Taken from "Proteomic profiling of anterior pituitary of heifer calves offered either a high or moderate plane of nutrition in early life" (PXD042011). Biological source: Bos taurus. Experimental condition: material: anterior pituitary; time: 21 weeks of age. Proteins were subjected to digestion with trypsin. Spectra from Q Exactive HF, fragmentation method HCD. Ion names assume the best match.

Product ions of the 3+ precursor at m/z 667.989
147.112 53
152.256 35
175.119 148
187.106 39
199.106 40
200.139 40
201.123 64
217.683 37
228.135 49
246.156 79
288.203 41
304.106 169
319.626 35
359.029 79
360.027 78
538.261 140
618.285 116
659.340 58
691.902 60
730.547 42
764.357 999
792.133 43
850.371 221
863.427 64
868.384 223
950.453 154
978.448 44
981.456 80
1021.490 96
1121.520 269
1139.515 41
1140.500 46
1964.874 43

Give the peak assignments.
- 175.119: y1
- 246.156: y2
- 538.261: y4
- 764.357: y6
- 863.427: y7
- 950.453: y8
- 1021.490: y9
- 618.285: b6
- 868.384: b8
- 981.456: b9
- 1139.515: b11
- 850.371: b8-H2O
- 1121.520: b11-H2O
- 187.106: int SV
- 201.123: int SL

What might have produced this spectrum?
RSTSGEYSLASVPEYEAR
ID confidence: secure

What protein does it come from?
Family with sequence similarity 169 member A (FAM169A, A0A3Q1LX85), residues 290 to 307.